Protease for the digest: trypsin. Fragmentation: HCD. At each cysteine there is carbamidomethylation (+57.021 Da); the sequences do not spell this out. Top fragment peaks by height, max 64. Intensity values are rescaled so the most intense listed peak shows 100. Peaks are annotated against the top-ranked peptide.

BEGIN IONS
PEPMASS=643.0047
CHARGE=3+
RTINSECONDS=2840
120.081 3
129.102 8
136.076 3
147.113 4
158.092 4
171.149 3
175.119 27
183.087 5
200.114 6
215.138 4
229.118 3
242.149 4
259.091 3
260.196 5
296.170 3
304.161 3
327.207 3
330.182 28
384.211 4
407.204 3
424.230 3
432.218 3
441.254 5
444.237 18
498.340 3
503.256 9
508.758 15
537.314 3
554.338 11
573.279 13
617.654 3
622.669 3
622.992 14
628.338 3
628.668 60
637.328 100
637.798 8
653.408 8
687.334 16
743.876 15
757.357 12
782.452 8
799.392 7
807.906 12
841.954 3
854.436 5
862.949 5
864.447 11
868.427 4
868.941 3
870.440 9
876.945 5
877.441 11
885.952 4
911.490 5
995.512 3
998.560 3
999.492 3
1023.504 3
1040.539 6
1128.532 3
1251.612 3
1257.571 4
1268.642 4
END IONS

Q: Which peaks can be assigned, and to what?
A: {"175.119": "y_1", "304.161": "y_2", "432.218": "y_3", "503.256": "y_4", "330.182": "y_5++", "444.237": "y_7++", "508.758": "y_8++", "573.279": "y_9++", "637.798": "y_10++", "687.334": "y_11++", "743.876": "y_12++", "807.906": "y_13++", "864.447": "y_14++", "200.114": "b_1", "441.254": "b_3", "554.338": "b_4", "653.408": "b_5", "327.207": "b_5++", "782.452": "b_6", "911.490": "b_7", "1040.539": "b_8", "1268.642": "b_10", "876.945": "b_14++", "158.092": "y_1-NH3", "757.357": "y_6-NH3", "870.440": "y_7-NH3", "1128.532": "y_9-NH3", "1257.571": "y_10-NH3", "799.392": "y_13-NH3++", "296.170": "b_2-NH3", "424.230": "b_3-NH3", "537.314": "b_4-NH3", "1023.504": "b_8-NH3", "1251.612": "b_10-NH3", "868.427": "b_14-NH3++", "637.328": "precursor-NH3+++", "229.118": "int VE", "242.149": "int IQ", "259.091": "int EE", "877.441": "b_14++ isotope"}

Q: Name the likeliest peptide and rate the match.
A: {"(carb)-RIQLVEEELDRAQER": "99%"}

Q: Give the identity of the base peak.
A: For m/z 637.328, the assignment is precursor-NH3+++: the whole peptide after loss of ammonia.

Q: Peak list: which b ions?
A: b1, b3, b4, b5, b6, b7, b8, b10 and b14.

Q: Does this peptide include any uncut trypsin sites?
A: The sequence shows 2: after R1 and R11.